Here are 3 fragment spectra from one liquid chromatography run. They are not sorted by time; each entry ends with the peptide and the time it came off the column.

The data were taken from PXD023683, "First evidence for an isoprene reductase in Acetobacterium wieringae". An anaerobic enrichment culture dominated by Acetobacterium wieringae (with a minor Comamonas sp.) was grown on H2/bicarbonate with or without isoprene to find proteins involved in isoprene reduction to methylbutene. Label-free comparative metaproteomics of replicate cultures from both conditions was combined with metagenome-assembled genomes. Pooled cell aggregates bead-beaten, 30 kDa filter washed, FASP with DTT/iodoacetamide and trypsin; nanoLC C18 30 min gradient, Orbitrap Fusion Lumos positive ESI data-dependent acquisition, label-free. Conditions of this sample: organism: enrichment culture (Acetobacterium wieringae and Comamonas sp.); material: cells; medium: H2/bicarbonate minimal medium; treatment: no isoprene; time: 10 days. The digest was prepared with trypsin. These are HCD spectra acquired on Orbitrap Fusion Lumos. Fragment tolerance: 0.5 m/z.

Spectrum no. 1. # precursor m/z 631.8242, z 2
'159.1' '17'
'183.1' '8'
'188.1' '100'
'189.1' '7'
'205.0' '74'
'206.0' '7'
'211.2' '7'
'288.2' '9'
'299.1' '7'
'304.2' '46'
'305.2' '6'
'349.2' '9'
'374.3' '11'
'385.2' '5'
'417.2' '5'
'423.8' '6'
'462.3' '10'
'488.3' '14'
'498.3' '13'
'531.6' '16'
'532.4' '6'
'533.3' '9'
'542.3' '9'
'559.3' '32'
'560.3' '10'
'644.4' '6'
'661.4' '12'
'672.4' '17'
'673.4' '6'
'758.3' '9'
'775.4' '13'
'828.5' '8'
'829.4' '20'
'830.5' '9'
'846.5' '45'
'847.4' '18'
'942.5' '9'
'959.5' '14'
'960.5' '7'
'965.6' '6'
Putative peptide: TGEPIYNAIVW
Confidence in the match: confident, 99%
Fragment matches: 188.1 [y1-NH3] | 205.0 [y1] | 288.2 [b3] | 304.2 [y2] | 385.2 [b4] | 417.2 [y3] | 488.3 [y4] | 498.3 [b5] | 644.4 [b6-NH3] | 661.4 [b6] | 758.3 [b7-NH3] | 775.4 [b7] | 828.5 [b8-H2O] | 829.4 [b8-NH3] | 830.5 [b8-NH3+i] | 846.5 [b8] | 847.4 [b8+i] | 942.5 [b9-NH3] | 959.5 [b9] | 960.5 [b9+i]
tR = 42.0 min

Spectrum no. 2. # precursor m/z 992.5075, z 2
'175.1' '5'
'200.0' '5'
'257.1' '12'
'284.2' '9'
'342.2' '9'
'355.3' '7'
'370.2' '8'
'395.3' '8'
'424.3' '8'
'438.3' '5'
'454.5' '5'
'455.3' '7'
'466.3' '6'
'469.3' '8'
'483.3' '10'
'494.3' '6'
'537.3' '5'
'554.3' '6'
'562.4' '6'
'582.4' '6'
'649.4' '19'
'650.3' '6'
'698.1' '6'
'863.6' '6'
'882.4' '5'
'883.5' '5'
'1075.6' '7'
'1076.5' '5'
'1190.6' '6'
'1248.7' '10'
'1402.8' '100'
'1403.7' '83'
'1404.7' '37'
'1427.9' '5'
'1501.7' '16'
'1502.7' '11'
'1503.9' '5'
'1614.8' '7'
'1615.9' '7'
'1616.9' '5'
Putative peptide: AQGLLVPDDLVVDMVEDR
Confidence in the match: confident, 99%
Fragment matches: 175.1 [y1] | 200.0 [b2] | 257.1 [b3] | 342.2 [a4] | 370.2 [b4] | 455.3 [a5] | 466.3 [b5-NH3] | 483.3 [b5] | 554.3 [a6] | 582.4 [b6] | 649.4 [y5] | 650.3 [y5+i] | 863.6 [y7] | 1075.6 [y9] | 1076.5 [y9+i] | 1190.6 [y10] | 1402.8 [y12] | 1403.7 [y12+i] | 1501.7 [y13] | 1502.7 [y13+i] | 1614.8 [y14] | 1615.9 [y14+i]
tR = 43.4 min

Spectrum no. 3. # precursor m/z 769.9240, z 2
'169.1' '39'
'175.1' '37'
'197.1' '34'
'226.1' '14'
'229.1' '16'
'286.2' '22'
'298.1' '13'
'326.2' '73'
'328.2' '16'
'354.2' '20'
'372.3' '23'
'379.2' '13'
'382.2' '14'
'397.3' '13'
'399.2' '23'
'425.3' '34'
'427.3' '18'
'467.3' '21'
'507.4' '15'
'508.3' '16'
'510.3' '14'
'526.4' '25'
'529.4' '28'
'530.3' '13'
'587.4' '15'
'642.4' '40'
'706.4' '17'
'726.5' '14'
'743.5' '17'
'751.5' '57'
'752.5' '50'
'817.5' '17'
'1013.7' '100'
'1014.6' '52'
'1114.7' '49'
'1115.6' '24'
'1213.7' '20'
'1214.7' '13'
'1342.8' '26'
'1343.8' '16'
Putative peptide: PVEVTPVTESKPQK
Confidence in the match: confident, 99%
Fragment matches: 169.1 [a2] | 197.1 [b2] | 298.1 [a3] | 326.2 [b3] | 354.2 [y3-H2O] | 372.3 [y3] | 397.3 [a4] | 425.3 [b4] | 507.4 [y9²⁺] | 508.3 [b5-H2O] | 526.4 [b5] | 587.4 [y5] | 817.5 [y7] | 1013.7 [y9] | 1014.6 [y9+i] | 1114.7 [y10] | 1115.6 [y10+i] | 1213.7 [y11] | 1214.7 [y11+i] | 1342.8 [y12] | 1343.8 [y12+i]
tR = 27.9 min